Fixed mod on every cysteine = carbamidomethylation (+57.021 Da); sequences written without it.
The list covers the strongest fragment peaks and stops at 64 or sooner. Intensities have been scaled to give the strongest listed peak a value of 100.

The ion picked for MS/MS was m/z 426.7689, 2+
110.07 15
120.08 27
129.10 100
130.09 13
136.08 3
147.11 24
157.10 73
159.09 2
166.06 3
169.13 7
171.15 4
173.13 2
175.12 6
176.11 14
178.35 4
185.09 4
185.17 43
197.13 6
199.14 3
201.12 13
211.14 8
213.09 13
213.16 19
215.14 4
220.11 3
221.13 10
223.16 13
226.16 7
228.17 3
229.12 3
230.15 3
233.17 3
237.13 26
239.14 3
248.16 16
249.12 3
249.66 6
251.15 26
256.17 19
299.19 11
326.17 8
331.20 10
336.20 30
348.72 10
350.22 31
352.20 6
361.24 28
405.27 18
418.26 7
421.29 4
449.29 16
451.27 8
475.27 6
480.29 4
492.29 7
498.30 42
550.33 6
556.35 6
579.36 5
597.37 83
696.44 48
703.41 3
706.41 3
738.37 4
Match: [Carbamyl]-LVVHITK
ID confidence: high
PTMs: carbamylation on the N-terminus; Formula: C39H69N11O10; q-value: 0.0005; Order not shown by the fragments: none
Fragment matches: {"a1": 129.10, "y5": 597.37, "b1": 157.10, "y6": 696.44, "y4": 498.30, "internal VHI": 350.22, "internal VVH": 336.20, "y3": 361.24, "internal VH": 237.13, "internal HI": 251.15, "y1": 147.11, "b2": 256.17, "y2": 248.16, "internal VVHI": 449.29, "imm H": 110.07, "y1-NH3": 130.09, "internal HI-CO": 223.16, "y5++": 299.19, "y6++": 348.72, "internal VHIT": 451.27, "parent-NH3++": 418.26, "b4": 492.29, "y4++": 249.66, "internal HIT": 352.20, "internal IT-H2O": 197.13, "y5-H2O": 579.36, "y4-H2O": 480.29, "internal VV-CO": 171.15, "internal IT": 215.14, "y2-H2O": 230.15, "a2": 228.17, "internal VV": 199.14}

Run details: The sample analysed here came from Arabidopsis thaliana. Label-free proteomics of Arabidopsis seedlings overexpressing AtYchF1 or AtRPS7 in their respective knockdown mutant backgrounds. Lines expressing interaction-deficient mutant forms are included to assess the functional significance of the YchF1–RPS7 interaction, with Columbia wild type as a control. The sample: material: whole seedlings; time: 11 days old. Digestion of the proteins employed trypsin. The spectra come from Orbitrap Fusion Lumos, and fragmentation was by HCD.